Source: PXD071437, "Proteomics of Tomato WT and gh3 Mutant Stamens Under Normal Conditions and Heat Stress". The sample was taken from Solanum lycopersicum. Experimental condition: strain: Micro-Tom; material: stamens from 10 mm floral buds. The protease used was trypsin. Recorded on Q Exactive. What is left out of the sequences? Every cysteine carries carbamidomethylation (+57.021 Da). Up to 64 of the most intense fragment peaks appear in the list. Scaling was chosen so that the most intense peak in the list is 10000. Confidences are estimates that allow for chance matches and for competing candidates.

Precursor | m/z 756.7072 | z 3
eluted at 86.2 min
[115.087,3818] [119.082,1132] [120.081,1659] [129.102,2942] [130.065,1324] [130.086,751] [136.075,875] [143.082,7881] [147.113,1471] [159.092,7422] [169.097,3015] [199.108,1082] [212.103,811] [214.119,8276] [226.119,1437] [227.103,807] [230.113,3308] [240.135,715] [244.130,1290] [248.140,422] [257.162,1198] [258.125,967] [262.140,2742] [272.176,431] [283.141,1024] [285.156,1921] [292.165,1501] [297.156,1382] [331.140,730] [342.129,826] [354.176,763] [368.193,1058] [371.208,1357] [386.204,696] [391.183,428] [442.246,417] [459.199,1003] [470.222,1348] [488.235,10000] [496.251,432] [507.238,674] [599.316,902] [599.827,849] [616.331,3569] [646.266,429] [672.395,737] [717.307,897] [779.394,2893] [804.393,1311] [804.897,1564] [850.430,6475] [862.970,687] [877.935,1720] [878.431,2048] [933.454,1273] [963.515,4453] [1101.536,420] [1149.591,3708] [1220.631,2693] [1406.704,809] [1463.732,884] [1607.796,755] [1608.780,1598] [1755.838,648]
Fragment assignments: 147.113 -> y1 +K | 262.140 -> y2 +D | 391.183 -> y3 +E | 488.235 -> y4 +P | 616.331 -> y5 +K | 779.394 -> y6 +Y | 850.430 -> y7 +A | 963.515 -> y8 +L | 1149.591 -> y9 +W | 1220.631 -> y10 +A | 1406.704 -> y11 +W | 1463.732 -> y12 +G | 1607.796 -> y14 +GS | 804.393 -> y14 2+ | 877.935 -> y15 2+ +F | 143.082 -> b2 +AA | 214.119 -> b3 +A | 285.156 -> b4 +A | 386.204 -> b5 +T | 129.102 -> y1-H2O | 130.086 -> y1-NH3 | 244.130 -> y2-H2O | 470.222 -> y4-H2O | 933.454 -> y16-NH3 2+ | 368.193 -> b5-H2O | 496.251 -> b6-H2O | 115.087 -> a2 | 257.162 -> a4 | 199.108 -> int(PE-CO) | 212.103 -> int(TQ-H2O) | 227.103 -> int(PE) | 230.113 -> int(TQ) | 258.125 -> int(WA) | 292.165 -> int(YK) | 331.140 -> int(SGW) | 342.129 -> int(PED) | 371.208 -> int(AWL) | 442.246 -> int(AWLA) | 120.081 -> F immonium | 136.075 -> Y immonium | 159.092 -> W immonium | 804.897 -> y14 2+ 13C | 878.431 -> y15 2+ 13C
Best hit: AAAATQFGSGWAWLAYKPEDK (confident, 99%)
Modified residues: none | Formula: C106H150N26O30 | Calculated mass: 2267.1011 Da | Intensity explained: 83% | Backbone bonds with an ion: 18 of 20 | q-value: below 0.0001 | Measured neutral mass: 2267.100 Da | Residues whose order the peaks leave open: G8-S9